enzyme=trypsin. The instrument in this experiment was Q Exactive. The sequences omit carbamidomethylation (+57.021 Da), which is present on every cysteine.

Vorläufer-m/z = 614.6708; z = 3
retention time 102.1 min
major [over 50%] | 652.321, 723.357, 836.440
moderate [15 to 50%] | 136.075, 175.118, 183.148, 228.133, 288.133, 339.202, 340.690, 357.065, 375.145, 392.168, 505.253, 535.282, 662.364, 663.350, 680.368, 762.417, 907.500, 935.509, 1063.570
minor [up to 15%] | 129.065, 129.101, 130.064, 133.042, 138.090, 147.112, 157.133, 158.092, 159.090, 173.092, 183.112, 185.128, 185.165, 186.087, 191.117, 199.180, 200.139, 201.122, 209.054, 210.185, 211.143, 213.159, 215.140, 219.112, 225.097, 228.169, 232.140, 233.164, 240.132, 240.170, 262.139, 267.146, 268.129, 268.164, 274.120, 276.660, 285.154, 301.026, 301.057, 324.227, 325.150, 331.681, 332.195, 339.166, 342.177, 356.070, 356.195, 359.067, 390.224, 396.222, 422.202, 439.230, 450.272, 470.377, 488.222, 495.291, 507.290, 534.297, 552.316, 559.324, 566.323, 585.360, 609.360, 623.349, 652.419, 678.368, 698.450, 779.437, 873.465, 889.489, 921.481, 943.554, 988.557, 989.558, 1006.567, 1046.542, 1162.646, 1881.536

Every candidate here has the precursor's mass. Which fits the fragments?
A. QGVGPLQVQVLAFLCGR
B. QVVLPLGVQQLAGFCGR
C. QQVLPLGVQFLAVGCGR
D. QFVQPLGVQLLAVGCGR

QGVGPLQVQVLAFLCGR (A).

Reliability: 99%
Explained peaks:
  723.357 y6+
  836.440 y7+
  652.321 y5+
  935.509 y8+
  680.368 b7+
  505.253 y4+
  228.133 int(QV)
  392.168 y3+
  175.118 y1+
  535.282 b6-NH3+
  663.350 b7-NH3+
  662.364 b7-H2O+
  375.145 y3-NH3+
  339.202 int(PLQ)
  1063.570 y9+
  762.417 b8-NH3+
  907.500 b9+
  183.148 int(PL-CO)
  200.139 int(QV-CO)
  422.202 b5-NH3+
  211.143 int(PL)
  325.150 b4-NH3+
  157.133 int(LA-CO)
  439.230 b5+
  219.112 int(AF)
  285.154 b3+
  1006.567 b10+
  779.437 b8+
  552.316 b6+
  396.222 int(GPLQ)
  889.489 b9-H2O+
  232.140 y2+
  342.177 b4+
  534.297 b6-H2O+
  185.165 int(VL-CO)
  332.195 int(LAF)
  158.092 a2+
  274.120 int(LC)
  268.129 b3-NH3+
  133.042 immonium C(cam)
  213.159 int(VL)
  989.558 b10-H2O+ isotope
  988.557 b10-H2O+
  1162.646 y10+
  191.117 int(AF-CO)
  1046.542 y9-NH3+
  488.222 y4-NH3+
  267.146 b3-H2O+
  566.323 int(PLQVQ)
  268.164 int(GPL)
  185.128 int(LA)
  186.087 b2+